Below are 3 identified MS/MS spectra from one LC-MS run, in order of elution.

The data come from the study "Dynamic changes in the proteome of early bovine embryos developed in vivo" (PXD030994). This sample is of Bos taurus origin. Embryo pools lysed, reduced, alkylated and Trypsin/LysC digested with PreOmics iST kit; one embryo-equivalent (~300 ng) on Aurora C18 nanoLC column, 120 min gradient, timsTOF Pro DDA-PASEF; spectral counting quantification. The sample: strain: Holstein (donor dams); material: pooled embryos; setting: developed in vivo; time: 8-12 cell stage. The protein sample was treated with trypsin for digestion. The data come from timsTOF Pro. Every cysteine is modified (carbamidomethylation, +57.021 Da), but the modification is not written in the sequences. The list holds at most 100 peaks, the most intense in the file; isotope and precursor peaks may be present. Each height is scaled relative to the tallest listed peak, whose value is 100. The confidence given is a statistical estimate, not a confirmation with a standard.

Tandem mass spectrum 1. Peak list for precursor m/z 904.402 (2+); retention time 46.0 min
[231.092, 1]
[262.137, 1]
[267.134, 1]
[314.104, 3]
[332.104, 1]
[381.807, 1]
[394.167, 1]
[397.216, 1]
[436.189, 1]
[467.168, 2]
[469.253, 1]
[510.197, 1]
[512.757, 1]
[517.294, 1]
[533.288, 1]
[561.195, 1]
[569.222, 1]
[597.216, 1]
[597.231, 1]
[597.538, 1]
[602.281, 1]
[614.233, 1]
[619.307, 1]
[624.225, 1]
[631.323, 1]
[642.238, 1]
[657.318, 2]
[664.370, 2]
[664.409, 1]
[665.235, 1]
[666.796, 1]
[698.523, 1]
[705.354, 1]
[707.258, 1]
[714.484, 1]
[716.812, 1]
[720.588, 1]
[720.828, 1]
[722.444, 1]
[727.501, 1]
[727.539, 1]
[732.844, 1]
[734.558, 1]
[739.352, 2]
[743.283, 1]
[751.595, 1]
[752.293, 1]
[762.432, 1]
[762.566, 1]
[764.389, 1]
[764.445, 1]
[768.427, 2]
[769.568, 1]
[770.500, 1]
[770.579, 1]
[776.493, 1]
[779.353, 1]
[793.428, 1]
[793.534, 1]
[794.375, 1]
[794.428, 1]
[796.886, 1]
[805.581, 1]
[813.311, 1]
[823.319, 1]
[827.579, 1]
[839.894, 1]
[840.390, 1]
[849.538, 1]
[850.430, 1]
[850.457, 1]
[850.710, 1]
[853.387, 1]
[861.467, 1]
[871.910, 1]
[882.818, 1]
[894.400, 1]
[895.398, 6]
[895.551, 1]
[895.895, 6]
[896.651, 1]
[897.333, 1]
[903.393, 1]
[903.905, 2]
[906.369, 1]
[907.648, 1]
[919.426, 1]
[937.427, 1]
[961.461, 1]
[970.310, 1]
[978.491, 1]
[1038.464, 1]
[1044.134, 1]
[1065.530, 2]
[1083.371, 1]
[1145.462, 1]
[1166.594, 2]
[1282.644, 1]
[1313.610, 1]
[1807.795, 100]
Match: ESDYFTSQGEFRVDK (prob. 90%)
Molecular formula: C79H114N20O29
Monoisotopic mass: 1806.8061 Da
Matched intensity: 63%
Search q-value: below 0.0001
Protein: Dolichyl-diphosphooligosaccharide--protein glycosyltransferase subunit STT3B (STT3B, A5D7G6)
Neutral mass: 1806.789 Da
Explained peaks: parent = 1807.80, parent-H2O 2+ = 895.40, parent-H2O 2+ M+1 = 895.90, b3-H2O = 314.10, y5 = 664.37, y9 = 1065.53, y11 2+ = 657.32, y10 = 1166.59, b5 = 642.24, y7 = 850.43, y14 2+ = 839.89, y2 = 262.14, y14 2+ M+1 = 840.39, b5-H2O = 624.23, b6 = 743.28, y6 = 793.43, y8-NH3 = 961.46, y6 M+1 = 794.43, y8 = 978.49, b3 = 332.10

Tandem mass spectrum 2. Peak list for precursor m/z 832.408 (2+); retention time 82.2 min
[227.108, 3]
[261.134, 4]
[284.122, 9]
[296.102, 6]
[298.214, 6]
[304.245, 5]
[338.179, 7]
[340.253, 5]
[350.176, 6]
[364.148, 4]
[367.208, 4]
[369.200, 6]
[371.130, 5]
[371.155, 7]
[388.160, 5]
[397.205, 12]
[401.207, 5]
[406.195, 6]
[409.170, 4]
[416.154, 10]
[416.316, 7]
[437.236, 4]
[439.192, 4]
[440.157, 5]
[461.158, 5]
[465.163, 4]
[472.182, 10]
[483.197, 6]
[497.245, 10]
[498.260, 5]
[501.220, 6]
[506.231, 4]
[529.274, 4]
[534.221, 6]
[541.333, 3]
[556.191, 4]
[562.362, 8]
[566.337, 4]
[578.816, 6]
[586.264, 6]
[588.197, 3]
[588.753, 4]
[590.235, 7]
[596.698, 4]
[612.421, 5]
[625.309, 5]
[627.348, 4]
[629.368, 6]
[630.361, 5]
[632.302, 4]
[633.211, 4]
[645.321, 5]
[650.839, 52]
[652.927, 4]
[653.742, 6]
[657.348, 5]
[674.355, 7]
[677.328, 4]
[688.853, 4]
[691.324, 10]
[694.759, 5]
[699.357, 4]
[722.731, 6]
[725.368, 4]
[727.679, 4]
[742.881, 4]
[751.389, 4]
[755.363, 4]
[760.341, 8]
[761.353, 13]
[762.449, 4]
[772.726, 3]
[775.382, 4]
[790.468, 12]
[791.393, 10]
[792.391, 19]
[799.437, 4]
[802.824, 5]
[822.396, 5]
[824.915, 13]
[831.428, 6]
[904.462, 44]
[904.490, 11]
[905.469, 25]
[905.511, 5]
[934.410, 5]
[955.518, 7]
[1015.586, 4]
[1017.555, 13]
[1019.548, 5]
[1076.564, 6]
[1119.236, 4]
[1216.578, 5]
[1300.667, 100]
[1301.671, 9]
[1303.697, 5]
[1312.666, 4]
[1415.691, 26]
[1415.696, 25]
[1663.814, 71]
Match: TFDPEGILFFAGGHR (prob. 99%)
Molecular formula: C78H110N20O21
Monoisotopic mass: 1662.8154 Da
Matched intensity: 40%
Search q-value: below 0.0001
Protein: Growth arrest-specific protein 6 (GAS6, A0A3Q1MAA6)
Neutral mass: 1662.801 Da
Explained peaks: y12 = 1300.67, parent = 1663.81, y12 2+ = 650.84, y13 = 1415.70, y9 = 1017.56, PEGI internal = 397.21, y8 = 904.49, y7 = 791.39, y5 = 497.25, y12 M+1 = 1301.67, PEG internal = 284.12, b7 = 760.34, b5 = 590.24, y3 = 369.20, y13-H2O 2+ = 699.36, b3 = 364.15, y10-NH3 2+ = 529.27

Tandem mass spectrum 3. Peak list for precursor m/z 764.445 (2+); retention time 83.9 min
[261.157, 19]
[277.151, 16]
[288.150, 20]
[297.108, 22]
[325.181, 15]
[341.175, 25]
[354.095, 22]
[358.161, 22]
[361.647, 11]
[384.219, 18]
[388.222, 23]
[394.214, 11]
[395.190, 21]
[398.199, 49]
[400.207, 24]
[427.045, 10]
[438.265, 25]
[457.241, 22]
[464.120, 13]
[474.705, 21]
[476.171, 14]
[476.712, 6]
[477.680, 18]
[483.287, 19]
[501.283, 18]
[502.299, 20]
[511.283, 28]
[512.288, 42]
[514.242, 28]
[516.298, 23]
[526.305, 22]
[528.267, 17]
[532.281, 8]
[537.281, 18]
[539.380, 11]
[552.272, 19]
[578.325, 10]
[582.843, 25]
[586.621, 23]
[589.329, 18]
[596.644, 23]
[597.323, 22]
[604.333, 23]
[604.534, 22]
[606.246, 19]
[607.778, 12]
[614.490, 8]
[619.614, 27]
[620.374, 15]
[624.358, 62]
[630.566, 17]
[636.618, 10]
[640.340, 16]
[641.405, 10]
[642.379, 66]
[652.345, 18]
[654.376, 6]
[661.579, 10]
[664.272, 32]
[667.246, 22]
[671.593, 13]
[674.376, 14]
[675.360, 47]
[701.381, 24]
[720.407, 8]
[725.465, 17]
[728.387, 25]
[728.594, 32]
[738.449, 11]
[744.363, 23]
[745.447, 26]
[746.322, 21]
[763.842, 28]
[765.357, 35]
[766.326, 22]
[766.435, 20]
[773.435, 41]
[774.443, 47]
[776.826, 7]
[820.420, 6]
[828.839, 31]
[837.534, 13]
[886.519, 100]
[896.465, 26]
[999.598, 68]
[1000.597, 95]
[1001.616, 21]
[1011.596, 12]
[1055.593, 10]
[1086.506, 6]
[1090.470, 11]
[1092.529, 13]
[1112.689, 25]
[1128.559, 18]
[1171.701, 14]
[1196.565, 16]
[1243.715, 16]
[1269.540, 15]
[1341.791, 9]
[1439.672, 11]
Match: SVTAGIIIVGDEILK (prob. 99%)
Molecular formula: C69H122N16O22
Monoisotopic mass: 1526.8920 Da
Matched intensity: 20%
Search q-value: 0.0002
Protein: FAD synthase (FLAD1, F6R6Q1)
Neutral mass: 1526.875 Da
Explained peaks: y8 = 886.52, y9 = 999.60, b7 = 642.38, b5-H2O = 398.20, y7 = 773.44, b6-H2O = 511.28, b4-H2O = 341.18, y10 = 1112.69, b3 = 288.15, y6 = 674.38, y13 = 1341.79